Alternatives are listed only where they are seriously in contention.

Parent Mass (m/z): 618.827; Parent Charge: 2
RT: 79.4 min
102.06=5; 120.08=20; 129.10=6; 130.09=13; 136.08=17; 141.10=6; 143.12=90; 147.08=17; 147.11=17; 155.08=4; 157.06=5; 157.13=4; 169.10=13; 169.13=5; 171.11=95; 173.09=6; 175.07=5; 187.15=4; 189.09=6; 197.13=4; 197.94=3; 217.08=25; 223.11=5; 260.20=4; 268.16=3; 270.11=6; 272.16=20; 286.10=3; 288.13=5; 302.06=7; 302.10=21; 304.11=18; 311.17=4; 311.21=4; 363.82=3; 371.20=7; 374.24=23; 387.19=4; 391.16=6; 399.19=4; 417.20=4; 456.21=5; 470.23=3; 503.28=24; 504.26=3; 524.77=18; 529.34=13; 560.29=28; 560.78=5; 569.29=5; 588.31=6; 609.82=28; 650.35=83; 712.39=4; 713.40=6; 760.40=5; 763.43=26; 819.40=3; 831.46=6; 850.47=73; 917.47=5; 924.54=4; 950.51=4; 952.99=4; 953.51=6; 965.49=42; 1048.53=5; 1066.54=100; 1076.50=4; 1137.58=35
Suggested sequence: VATDSLFENIK (high)
Mods: none | Matched intensity: 79% | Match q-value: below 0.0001 | Source protein: ComE operon protein 2 (BSQ49_07295, A0A3S6QQP0) | Location: 151-161 | Species: Liquorilactobacillus hordei | Residues the ladder does not order: none
Explained peaks: 1066.54: y9 | 171.11: b2 | 143.12: a2 | 650.35: y5 | 850.47: y7 | 965.49: y8 | 1137.58: y10 | 609.82: parent-H2O++ | 560.29: y10-H2O++ | 763.43: y6 | 217.08: internal TD | 503.28: y4 | 374.24: y3 | 272.16: b3 | 120.08: imm F | 524.77: y9-H2O++ | 304.11: internal TDS | 147.11: y1 | 130.09: y1-NH3 | 189.09: internal TD-CO | 129.10: y1-H2O | 173.09: internal AT | 391.16: internal FEN | 1048.53: y9-H2O | 560.78: y10-NH3++ | 569.29: y10++ | 102.06: imm E | 456.21: b5-H2O | 387.19: b4 | 155.08: internal AT-H2O | 417.20: internal TDSL | 260.20: y2 | 286.10: internal TDS-H2O

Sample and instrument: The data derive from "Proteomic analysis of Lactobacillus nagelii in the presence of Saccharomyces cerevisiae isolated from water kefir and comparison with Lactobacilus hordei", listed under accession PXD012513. Sample details: organism: Liquorilactobacillus hordei; strain: TMW 1.1822; material: whole culture cells; treatment: none (single culture); time: 10 hour; medium: water kefir medium. Proteins were subjected to digestion with trypsin. MS/MS on Q Exactive HF, fragmentation by HCD.